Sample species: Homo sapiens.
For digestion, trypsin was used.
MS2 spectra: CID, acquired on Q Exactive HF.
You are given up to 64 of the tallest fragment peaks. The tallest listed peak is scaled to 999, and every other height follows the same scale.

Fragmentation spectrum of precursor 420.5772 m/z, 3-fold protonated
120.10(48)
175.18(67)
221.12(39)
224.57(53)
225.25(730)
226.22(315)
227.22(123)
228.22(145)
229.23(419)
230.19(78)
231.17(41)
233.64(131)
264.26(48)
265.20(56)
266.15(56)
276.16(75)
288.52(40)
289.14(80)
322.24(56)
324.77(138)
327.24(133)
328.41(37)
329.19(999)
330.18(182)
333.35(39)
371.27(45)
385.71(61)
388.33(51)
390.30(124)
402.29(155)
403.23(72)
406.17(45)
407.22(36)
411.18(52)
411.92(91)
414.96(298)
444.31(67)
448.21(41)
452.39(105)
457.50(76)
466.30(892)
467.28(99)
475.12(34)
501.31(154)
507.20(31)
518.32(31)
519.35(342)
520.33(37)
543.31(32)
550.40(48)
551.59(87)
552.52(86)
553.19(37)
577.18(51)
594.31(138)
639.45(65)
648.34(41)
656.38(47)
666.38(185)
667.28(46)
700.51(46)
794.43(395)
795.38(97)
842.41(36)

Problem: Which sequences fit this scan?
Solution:
1. (tmtpro)-ITFQHPGR: firm, 99%

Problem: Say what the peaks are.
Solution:
| m/z | ion |
|---|---|
| 233.64 | y4(2+) |
| 289.14 | y5-NH3(2+) |
| 329.19 | y3 |
| 390.30 | a1 |
| 519.35 | b2 |
| 543.31 | b7(2+) |
| 594.31 | y5 |
| 842.41 | y7 |

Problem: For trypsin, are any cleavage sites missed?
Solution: Zero.

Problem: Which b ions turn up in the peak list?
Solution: b2 and b7.

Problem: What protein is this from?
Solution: Mediator of RNA polymerase II transcription subunit 1 (MED1, Q15648), residues 396 to 403.